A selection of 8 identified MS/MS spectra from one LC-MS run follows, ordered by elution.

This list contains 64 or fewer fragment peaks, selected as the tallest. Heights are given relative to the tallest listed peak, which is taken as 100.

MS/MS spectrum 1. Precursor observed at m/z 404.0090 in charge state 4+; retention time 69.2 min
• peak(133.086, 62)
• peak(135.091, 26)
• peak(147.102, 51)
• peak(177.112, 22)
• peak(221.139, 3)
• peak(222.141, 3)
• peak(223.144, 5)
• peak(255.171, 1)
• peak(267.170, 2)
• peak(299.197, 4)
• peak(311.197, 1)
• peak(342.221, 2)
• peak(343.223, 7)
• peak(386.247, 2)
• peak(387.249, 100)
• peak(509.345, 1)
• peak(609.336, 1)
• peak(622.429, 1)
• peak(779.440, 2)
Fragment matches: 779.440: y7; 609.336: y5; 509.345: b5; 622.429: b6
Peptide candidates:
#1 LKGIPILVGLLDHPK (good, 90%)
Molecular formula: C77H133N19O18; Precursor error: -0.4 ppm; Measured neutral mass: 1612.007 Da

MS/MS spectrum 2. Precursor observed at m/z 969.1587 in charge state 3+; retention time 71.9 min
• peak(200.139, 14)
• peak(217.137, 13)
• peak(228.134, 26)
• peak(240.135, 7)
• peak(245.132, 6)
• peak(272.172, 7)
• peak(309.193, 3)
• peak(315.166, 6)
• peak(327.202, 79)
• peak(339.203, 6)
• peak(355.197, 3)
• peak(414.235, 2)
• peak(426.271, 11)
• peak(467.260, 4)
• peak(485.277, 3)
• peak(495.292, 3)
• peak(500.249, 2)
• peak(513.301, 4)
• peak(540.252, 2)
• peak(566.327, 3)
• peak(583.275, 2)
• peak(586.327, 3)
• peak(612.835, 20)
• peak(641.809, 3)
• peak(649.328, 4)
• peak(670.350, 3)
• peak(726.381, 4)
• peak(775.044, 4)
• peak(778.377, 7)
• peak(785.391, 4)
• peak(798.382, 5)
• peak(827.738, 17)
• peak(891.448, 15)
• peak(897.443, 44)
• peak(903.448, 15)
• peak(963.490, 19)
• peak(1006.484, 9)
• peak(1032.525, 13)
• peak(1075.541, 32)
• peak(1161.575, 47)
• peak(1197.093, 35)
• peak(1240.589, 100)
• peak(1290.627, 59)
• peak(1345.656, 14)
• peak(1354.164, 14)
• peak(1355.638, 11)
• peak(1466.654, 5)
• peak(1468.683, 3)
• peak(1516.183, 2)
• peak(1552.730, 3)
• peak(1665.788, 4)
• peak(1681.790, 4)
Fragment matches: 1240.589: y23^2+; 327.202: b3; 1161.575: y21^2+; 1197.093: y22^2+; 1075.541: y19^2+; 228.134: internal VQ; 612.835: y10^2+; 963.490: y17^2+; 1354.164: y25^2+; 1345.656: y25-NH3^2+; 200.139: internal VQ-CO; 426.271: b4; 315.166: internal QVS; 513.301: b5; 1681.790: b17; 785.391: y13^2+; 670.350: y11^2+; 566.327: b6-H2O; 309.193: b3-H2O; 1552.730: y13-NH3; 495.292: b5-H2O; 414.235: internal VQVS
Peptide candidates:
#1 VVQVSAGDSHTAALTEDGRVFLWGSFR (good, 90%)
Molecular formula: C129H197N37O40; Precursor error: +0.8 ppm; From protein: Regulator of chromosome condensation (Rcc1, Q8VE37); Protein positions: 121-147; Measured neutral mass: 2904.454 Da

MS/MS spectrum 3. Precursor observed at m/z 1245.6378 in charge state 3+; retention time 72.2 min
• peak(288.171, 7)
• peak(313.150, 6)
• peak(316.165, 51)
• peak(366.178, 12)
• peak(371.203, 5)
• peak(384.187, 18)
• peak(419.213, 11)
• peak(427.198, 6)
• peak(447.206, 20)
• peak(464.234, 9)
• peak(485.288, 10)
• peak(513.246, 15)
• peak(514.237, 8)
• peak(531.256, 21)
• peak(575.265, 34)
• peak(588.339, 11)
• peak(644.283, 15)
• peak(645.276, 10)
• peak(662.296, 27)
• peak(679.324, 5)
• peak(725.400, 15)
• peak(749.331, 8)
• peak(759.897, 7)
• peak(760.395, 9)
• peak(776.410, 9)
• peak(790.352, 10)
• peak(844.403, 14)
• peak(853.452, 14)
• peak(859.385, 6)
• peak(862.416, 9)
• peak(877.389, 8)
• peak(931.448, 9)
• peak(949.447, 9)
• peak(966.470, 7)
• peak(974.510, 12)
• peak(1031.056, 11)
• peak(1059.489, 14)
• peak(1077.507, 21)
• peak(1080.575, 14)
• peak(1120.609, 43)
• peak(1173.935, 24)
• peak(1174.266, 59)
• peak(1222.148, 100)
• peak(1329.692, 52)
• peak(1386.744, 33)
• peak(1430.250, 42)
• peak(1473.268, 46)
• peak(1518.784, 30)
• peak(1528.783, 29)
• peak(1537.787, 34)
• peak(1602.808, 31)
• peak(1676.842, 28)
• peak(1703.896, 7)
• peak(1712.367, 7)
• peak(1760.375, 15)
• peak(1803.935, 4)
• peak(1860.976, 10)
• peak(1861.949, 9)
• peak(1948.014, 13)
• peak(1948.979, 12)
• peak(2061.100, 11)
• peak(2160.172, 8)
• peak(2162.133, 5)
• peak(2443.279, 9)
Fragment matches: 1222.148: y23^2+; 1174.266: y33^3+ M+1; 1329.692: y25^2+; 316.165: internal PAF; 1473.268: y28^2+; 1120.609: y10; 575.265: internal PAFMQ; 1602.808: y30^2+; 1518.784: y13; 1528.783: y29-NH3^2+; 662.296: b6; 1173.935: y33^3+; 531.256: b5; 1077.507: b10; 447.206: internal PAFM; 384.187: b4; 513.246: b5-H2O; 1760.375: y33^2+; 725.400: y6; 644.283: b6-H2O; 1059.489: b10-H2O; 853.452: y7; 1080.575: y20^2+; 1948.014: y18; 974.510: y18^2+; 366.178: b4-H2O; 588.339: y5; 1031.056: y19^2+; 2061.100: y19; 790.352: b7; 1860.976: y17; 645.276: b6-NH3; 760.395: y13^2+ M+1; 2443.279: y23; 2160.172: y20; 877.389: b8; 514.237: b5-NH3; 759.897: y13^2+; 313.150: b3; 859.385: b8-H2O; 1803.935: y16
Peptide candidates:
#1 SQPAFMQSSLSQPSVVLSGTAIHNFPAVQHQELAK (firm, 99%)
Molecular formula: C165H260N46O51S; Precursor error: +0.8 ppm; From protein: Protein PRRC2C (Prrc2c, Q3TLH4); Protein positions: 2421-2455; Measured neutral mass: 3733.892 Da

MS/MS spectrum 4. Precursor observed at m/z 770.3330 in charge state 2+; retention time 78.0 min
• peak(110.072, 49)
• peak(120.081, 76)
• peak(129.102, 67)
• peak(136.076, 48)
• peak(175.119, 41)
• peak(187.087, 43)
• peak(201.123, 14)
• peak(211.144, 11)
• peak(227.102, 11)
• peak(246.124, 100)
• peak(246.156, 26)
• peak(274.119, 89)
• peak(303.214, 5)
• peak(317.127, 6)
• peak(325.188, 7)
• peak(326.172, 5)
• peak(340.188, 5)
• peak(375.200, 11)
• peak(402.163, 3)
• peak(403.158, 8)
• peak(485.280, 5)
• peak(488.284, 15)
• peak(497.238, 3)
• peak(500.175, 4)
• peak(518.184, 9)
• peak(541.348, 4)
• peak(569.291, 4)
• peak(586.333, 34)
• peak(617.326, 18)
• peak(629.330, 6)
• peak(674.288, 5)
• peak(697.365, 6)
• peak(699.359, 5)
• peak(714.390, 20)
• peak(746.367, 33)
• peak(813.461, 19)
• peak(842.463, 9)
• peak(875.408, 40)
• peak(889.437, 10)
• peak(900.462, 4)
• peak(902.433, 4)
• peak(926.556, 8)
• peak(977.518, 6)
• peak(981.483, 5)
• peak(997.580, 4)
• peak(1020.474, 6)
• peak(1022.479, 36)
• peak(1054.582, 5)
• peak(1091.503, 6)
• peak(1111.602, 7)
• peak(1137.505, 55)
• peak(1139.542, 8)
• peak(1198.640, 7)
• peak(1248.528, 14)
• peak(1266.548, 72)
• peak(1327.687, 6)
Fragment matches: 246.124: a2; 274.119: b2; 120.081: imm F; 1266.548: y10; 1137.505: y9; 175.119: y1; 875.408: y7; 1022.479: y8; 746.367: y6; 246.156: y2; 617.326: y5; 488.284: y4; 1248.528: y10-H2O; 375.200: y3; 518.184: b4; 403.158: b3; 500.175: b4-H2O
Peptide candidates:
#1 SWEDFEEELEAR (firm, 99%)
Molecular formula: C67H94N16O26; Precursor error: -0.7 ppm; From protein: Treslin (Ticrr, Q8BQ33); Protein positions: 72-83; Measured neutral mass: 1538.651 Da

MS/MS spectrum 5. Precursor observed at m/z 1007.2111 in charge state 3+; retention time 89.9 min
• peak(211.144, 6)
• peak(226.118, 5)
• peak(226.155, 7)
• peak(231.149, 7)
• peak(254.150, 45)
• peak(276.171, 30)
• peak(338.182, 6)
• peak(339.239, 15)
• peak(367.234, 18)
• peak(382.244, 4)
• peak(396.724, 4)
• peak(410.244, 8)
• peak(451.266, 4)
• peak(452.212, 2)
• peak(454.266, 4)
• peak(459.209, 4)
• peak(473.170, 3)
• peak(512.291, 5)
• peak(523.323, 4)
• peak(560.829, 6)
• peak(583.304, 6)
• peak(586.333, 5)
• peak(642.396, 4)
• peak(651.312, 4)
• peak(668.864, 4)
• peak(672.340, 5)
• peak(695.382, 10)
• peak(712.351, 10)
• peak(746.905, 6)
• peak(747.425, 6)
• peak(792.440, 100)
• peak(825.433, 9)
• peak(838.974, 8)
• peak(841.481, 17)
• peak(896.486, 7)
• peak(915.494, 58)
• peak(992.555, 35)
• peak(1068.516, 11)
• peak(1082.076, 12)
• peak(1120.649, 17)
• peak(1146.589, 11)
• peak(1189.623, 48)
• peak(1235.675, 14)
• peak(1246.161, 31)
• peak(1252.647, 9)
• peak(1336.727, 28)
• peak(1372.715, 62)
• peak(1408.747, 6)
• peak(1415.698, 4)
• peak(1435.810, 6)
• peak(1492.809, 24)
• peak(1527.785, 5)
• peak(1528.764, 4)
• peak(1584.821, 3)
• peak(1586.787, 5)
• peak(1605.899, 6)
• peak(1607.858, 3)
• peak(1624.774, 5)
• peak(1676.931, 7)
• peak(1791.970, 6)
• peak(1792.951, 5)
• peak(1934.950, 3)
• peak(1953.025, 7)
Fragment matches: 792.440: y6; 1372.715: y25^2+; 1189.623: y21^2+; 254.150: internal PGV; 992.555: y8; 1246.161: y22^2+; 276.171: b2; 1336.727: y11; 1492.809: y13; 367.234: internal PGVI; 1120.649: y9; 1235.675: y10; 695.382: y5; 838.974: y15^2+; 1676.931: y15; 226.155: internal KP; 896.486: y16^2+; 1435.810: y12; 211.144: internal LP; 560.829: y9^2+; 338.182: y2; 1605.899: y14; 746.905: y13^2+; 1791.970: y16; 583.304: internal PGVISE; 512.291: b5-NH3; 1527.785: b14; 672.340: b12^2+; 459.209: internal ISEE; 396.724: y6^2+; 642.396: b6; 668.864: y11^2+; 451.266: y3; 454.266: internal PGVIS; 382.244: internal KPGV; 1584.821: b15
Peptide candidates:
#1 FKPGVISEELQDALGVTDKSLPPFIYR (firm, 99%)
Molecular formula: C140H219N33O41; Precursor error: +1.6 ppm; From protein: Zinc finger CCHC domain-containing protein 8 (Zcchc8, Q9CYA6); Protein positions: 289-315; Measured neutral mass: 3018.611 Da

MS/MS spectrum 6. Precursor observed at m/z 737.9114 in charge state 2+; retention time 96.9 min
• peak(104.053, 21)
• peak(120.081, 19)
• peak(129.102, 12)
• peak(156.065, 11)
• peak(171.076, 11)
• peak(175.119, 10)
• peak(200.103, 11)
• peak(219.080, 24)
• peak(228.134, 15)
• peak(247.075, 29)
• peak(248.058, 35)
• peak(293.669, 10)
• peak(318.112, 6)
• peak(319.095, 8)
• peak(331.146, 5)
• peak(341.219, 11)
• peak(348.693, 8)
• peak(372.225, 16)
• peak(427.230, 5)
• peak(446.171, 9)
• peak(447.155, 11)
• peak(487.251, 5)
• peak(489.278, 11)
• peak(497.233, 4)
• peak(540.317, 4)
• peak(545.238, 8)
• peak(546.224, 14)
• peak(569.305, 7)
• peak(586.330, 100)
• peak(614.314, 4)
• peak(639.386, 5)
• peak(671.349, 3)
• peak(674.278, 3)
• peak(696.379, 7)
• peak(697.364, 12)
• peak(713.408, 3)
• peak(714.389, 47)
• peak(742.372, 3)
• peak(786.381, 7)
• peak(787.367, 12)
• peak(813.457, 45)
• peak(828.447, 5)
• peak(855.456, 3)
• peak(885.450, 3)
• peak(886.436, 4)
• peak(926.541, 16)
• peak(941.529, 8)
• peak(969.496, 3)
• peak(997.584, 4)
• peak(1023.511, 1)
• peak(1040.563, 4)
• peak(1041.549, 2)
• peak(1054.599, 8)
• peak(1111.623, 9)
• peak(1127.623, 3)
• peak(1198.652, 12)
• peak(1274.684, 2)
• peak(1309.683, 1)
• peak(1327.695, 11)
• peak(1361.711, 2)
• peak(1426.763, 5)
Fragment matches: 120.081: imm F; 372.225: y3; 129.102: y1-H2O; 941.529: y8; 348.693: y6-NH3^2+; 828.447: y7; 487.251: y4; 713.408: y6; 1127.623: y10; 1274.684: y11; 1361.711: y12
Peptide candidates:
#1 ISFSVLDILDPQK (good, 90%)
Molecular formula: C68H111N15O21; Precursor error: +0.2 ppm; From protein: NK1 transcription factor-related protein 2 (Nkx1-2, P42580); Protein positions: 18-30; Measured neutral mass: 1473.808 Da

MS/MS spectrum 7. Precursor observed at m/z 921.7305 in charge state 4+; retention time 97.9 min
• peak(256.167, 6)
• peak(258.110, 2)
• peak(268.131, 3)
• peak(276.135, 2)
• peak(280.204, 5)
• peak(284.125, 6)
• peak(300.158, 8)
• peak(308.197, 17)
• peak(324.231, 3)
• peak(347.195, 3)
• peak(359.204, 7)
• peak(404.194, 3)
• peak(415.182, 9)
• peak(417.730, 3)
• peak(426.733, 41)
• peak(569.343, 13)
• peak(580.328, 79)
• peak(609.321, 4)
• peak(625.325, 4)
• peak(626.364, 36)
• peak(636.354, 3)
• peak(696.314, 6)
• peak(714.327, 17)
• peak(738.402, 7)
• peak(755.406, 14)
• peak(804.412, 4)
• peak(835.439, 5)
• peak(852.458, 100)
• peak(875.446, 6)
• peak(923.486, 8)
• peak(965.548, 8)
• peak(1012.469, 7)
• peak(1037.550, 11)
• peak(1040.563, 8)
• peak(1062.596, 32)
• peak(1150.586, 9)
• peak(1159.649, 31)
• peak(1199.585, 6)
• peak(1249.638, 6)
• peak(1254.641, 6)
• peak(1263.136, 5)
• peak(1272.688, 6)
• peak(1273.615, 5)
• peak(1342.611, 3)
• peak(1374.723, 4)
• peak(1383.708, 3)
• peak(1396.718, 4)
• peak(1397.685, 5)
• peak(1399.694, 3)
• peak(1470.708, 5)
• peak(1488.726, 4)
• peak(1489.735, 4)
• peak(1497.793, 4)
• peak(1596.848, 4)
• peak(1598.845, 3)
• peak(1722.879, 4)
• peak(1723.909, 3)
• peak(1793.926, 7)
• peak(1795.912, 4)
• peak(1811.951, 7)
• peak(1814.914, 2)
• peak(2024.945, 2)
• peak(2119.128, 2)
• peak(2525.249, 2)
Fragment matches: 852.458: y8; 580.328: y11^2+; 426.733: y8^2+; 626.364: y6; 1062.596: y10; 1159.649: y11; 308.197: internal PPL; 714.327: b7; 755.406: y7; 569.343: y5; 1037.550: b10; 415.182: internal PSTE; 965.548: y9; 300.158: b3; 359.204: y3; 696.314: b7-H2O; 284.125: internal PEG; 1263.136: b23^2+; 835.439: y8-NH3; 324.231: internal PLI; 417.730: y8-H2O^2+; 404.194: internal FQQ; 276.135: internal FQ; 2525.249: b23
Peptide candidates:
#1 ALDPSTEPLIFQQLEIDHYVGSAPPLPEGPLPSR (good, 90%)
Molecular formula: C168H259N41O52; Precursor error: +1.3 ppm; From protein: DNA polymerase delta catalytic subunit (Pold1, P52431); Protein positions: 84-117; Measured neutral mass: 3682.893 Da

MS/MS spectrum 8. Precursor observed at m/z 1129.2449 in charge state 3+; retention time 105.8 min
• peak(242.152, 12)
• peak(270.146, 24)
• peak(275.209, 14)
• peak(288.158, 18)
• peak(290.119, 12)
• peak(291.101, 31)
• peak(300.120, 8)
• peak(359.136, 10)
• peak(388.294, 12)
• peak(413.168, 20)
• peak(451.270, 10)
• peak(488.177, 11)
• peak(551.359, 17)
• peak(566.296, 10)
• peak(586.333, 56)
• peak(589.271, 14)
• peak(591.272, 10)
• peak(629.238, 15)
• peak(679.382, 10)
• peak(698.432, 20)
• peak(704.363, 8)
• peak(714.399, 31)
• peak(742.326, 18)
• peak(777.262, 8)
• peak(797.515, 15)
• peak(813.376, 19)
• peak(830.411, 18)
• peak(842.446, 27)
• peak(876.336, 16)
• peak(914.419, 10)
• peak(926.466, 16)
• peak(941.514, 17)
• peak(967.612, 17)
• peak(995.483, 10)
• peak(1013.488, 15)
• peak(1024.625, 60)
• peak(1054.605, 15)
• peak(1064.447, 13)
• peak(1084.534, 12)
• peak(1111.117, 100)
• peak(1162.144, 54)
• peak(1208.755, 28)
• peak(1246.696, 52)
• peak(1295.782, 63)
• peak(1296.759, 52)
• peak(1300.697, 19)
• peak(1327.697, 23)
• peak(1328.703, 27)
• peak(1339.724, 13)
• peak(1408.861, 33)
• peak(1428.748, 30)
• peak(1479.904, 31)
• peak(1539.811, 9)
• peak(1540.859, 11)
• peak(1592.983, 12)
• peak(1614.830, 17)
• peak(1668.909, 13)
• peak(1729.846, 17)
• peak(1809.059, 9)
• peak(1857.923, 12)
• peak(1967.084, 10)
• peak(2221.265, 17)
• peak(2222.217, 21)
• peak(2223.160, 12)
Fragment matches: 1111.117: y21^2+; 1295.782: y12; 1024.625: y9; 1246.696: y24^2+; 1408.861: y13; 1479.904: y14; 1208.755: y11; 698.432: y5; 413.168: internal PGEE; 2221.265: y21; 967.612: y8; 551.359: y4; 876.336: b9-H2O; 275.209: y2; 1339.724: y26^2+; 1064.447: b11; 388.294: y3; 1592.983: y15; 242.152: internal ALG; 290.119: b3; 488.177: b5-H2O; 359.136: b4-H2O; 1539.811: y30-H2O^2+; 1809.059: y17
Peptide candidates:
#1 GMTSESDSVGLTPGEESELALSALGGIVFYLKK (firm, 99%)
Molecular formula: C149H241N35O52S; Precursor error: +3.5 ppm; From protein: DNA mismatch repair protein Msh6 (Msh6, P54276); Protein positions: 658-690; Measured neutral mass: 3384.713 Da

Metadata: In terms of species, the sample is from Mus musculus. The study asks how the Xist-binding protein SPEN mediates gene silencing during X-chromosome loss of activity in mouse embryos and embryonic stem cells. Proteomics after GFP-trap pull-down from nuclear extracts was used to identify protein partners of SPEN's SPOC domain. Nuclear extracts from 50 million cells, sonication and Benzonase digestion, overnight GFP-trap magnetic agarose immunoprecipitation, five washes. The sample: material: nuclear extract; extract: GFP-trap immunoprecipitate. Peptides were produced with trypsin as the protease. Run on Q Exactive HF-X, fragmented with HCD.